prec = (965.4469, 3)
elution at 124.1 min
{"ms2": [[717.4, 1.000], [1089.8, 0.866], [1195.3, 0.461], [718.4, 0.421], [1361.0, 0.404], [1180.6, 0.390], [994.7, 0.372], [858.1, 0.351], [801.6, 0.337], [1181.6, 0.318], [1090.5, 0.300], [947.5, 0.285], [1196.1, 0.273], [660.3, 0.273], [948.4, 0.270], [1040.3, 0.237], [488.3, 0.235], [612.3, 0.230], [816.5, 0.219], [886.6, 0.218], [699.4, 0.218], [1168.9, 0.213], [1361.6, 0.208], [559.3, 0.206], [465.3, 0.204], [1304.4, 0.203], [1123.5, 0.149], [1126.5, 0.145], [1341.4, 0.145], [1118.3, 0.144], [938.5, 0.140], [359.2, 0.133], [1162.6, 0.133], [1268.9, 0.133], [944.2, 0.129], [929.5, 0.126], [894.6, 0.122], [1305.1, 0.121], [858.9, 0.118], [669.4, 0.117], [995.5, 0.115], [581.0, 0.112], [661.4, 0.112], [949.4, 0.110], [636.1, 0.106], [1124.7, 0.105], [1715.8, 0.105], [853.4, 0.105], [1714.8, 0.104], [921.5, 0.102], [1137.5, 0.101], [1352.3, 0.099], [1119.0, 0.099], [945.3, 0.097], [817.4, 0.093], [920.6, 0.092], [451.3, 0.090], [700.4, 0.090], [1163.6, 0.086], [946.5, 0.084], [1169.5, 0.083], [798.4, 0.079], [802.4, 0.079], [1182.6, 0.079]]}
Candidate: [TMTpro]-C[Carbamidomethyl]FGPSIC[Carbamidomethyl]C[Carbamidomethyl]ADELGC[Carbamidomethyl]FVGTAEALR
Certainty: high, 99%
Chemical formula: C116[13C]7H193N31[15N]2O39S4
Backbone bonds with an ion: 16 of 22
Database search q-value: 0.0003
Protein match: Oxytocin-neurophysin 1 (Oxt, P01179)
Location: 52-74
Organism: Rattus norvegicus
Fragment assignments:
- 359.2: y3
- 488.3: y4
- 559.3: y5
- 660.3: y6
- 717.4: y7
- 816.5: y8
- 1123.5: y10
- 1180.6: y11
- 465.3: b1
- 612.3: b2
- 669.4: b3
- 853.4: b5
- 1126.5: b7
- 801.6: b11(2+)
- 1714.8: b12
- 858.1: b12(2+)
- 886.6: b13(2+)
- 1040.3: b15(2+)
- 1089.8: b16(2+)
- 1118.3: b17(2+)
- 1168.9: b18(2+)
- 1268.9: b20(2+)
- 1304.4: b21(2+)
- 1361.0: b22(2+)
- 699.4: y7-18
- 798.4: y8-18
- 1162.6: y11-18
- 1195.3: b19-18(2+)
- 938.5: a6
- 661.4: y6 isotope
- 718.4: y7 isotope
- 817.4: y8 isotope
- 1124.7: y10 isotope
- 1163.6: y11-18 isotope
- 1181.6: y11 isotope
- 1715.8: b12 isotope

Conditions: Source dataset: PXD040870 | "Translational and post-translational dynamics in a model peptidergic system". Taxonomy: Rattus norvegicus. Recorded for this sample: strain: Sprague Dawley; material: supraoptic nucleus (neuronal cell bodies); group: treatments mixed within TMT plex: control and 48 h water deprivation; fraction: 12. Digestion was done with trypsin. Acquisition details: instrument Orbitrap Fusion Lumos, fragmentation CID. Fragments were measured at unit resolution, so match them within 0.5 m/z.